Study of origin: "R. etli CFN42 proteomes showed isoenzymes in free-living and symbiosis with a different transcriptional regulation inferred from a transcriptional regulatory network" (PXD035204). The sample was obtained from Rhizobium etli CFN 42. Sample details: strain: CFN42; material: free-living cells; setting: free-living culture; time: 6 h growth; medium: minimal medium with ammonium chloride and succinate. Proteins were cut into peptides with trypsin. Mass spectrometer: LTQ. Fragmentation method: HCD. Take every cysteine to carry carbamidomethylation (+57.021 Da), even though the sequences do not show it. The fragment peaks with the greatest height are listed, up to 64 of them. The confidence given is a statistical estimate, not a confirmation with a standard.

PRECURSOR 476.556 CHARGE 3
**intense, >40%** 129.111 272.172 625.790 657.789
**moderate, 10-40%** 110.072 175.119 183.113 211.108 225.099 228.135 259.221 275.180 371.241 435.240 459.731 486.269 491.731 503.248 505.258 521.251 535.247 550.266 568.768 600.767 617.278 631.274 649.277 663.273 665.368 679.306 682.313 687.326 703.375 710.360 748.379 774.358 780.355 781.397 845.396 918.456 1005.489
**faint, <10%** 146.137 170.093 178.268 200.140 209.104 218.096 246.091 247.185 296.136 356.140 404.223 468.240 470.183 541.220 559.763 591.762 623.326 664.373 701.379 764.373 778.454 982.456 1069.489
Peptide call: INMSHASHDLM(+15.99)R, 99%
Mods: oxidation on M11 | Molecular formula: C57H94N20O19S2 | Theoretical neutral mass: 1426.6446 Da | Intensity explained: 57% | Backbone bonds with an ion: 10 of 11 | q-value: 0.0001 | Organism: Rhizobium etli | Observed mass: 1426.646 Da
Peak labels:
- 625.790: y(11)-CH4SO(2+)
- 657.789: y(11)(2+)
- 175.119: y(1)
- 781.397: y(7)-CH4SO
- 600.767: y(10)(2+)
- 535.247: y(9)(2+)
- 228.135: b(2)
- 845.396: y(7)
- 491.731: y(8)(2+)
- 710.360: y(6)-CH4SO
- 774.358: y(6)
- 110.072: imm(H)
- 568.768: y(10)-CH4SO(2+)
- 503.248: y(9)-CH4SO(2+)
- 459.731: y(8)-CH4SO(2+)
- 649.277: y(11)-NH3(2+)
- 371.241: y(3)-CH4SO
- 435.240: y(3)
- 550.266: y(4)
- 486.269: y(4)-CH4SO
- 918.456: y(8)-CH4SO
- 211.108: b(2)-NH3
- 1005.489: y(9)-CH4SO
- 687.326: y(5)
- 623.326: y(5)-CH4SO
- 356.140: internal-MSH
- 1069.489: y(9)
- 591.762: y(10)-H2O(2+)
- 296.136: internal-SHA
- 982.456: y(8)
- 200.140: a(2)
- 470.183: internal-NMSH